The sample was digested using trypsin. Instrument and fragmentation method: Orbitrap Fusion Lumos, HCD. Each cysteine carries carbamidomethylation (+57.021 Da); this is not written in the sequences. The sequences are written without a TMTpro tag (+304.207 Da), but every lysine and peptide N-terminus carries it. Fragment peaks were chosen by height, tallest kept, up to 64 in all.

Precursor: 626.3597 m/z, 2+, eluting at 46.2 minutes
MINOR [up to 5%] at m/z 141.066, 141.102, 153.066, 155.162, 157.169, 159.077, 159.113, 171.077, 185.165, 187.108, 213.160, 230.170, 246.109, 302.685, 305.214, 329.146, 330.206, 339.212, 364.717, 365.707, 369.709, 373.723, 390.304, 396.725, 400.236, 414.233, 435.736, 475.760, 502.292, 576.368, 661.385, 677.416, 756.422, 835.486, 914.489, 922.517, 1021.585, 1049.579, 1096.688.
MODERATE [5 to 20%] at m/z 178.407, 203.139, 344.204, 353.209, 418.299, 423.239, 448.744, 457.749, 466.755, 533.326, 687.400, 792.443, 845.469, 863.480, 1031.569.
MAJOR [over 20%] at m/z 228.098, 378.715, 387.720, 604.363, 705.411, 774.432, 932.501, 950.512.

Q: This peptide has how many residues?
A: It has 10 residues.

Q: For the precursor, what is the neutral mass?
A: It is 1250.705 Da, since (m/z − 1.00728) × 2 gives that value.

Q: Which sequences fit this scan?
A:
* IDATSASVLA | 99%

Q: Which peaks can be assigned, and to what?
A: internal SA-H2O = 141.066, internal SA = 159.077, internal SV-CO = 159.113, internal VL-CO = 185.165, internal SV = 187.108, y2 = 203.139, internal VL = 213.160, internal SAS-H2O = 228.098, internal SAS = 246.109, cleaved tag = 305.214, a1 = 390.304, b1 = 418.299, b2 = 533.326, a3 = 576.368, b3 = 604.363, a4 = 677.416, b4-H2O = 687.400, b4 = 705.411, b5-H2O = 774.432, b5 = 792.443, a6 = 835.486, b6-H2O = 845.469, b6 = 863.480, a7 = 922.517, b7-H2O = 932.501, b7 = 950.512, a8 = 1021.585, b8-H2O = 1031.569, b8 = 1049.579

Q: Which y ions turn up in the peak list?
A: y2.

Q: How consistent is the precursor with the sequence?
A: m/z (calc) = 626.3594; error = +0.5 ppm.